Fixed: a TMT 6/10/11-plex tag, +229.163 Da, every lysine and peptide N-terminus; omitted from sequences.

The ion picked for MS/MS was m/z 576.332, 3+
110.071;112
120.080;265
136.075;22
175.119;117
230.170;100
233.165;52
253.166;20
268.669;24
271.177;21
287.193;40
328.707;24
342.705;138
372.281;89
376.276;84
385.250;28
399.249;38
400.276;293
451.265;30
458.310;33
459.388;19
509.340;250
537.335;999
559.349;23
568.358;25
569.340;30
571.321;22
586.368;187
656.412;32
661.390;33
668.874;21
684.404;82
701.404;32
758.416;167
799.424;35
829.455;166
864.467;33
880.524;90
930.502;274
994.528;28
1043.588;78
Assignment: GLHFLTAGDQGLLR
Estimated probability: 99%
PTMs: only the fixed ones; Backbone bonds with an ion: 10 of 13; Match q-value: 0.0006; Neutral mass: 1725.974 Da; Residues the ladder does not order: G8-D9, G11-L13
Ions assigned: [(175.119, "y1 +R"), (458.310, "y4 +GLL"), (586.368, "y5 +Q"), (758.416, "y7 +GD"), (829.455, "y8 +A"), (930.502, "y9 +T"), (1043.588, "y10 +L"), (287.193, "b1 +G"), (400.276, "b2 +L"), (537.335, "b3 +H"), (684.404, "b4 +F"), (342.705, "b4(2+)"), (399.249, "b5(2+) +L"), (271.177, "y2-NH3"), (569.340, "y5-NH3"), (880.524, "b6-H2O"), (372.281, "a2"), (509.340, "a3"), (656.412, "a4"), (110.071, "immonium H"), (120.080, "immonium F"), (230.170, "tag ion")]

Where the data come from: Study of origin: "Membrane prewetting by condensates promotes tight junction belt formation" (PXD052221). Sample from Canis lupus familiaris. The sample: strain: MDCK-II. The sample was digested using trypsin. These spectra were measured on Orbitrap Fusion Lumos.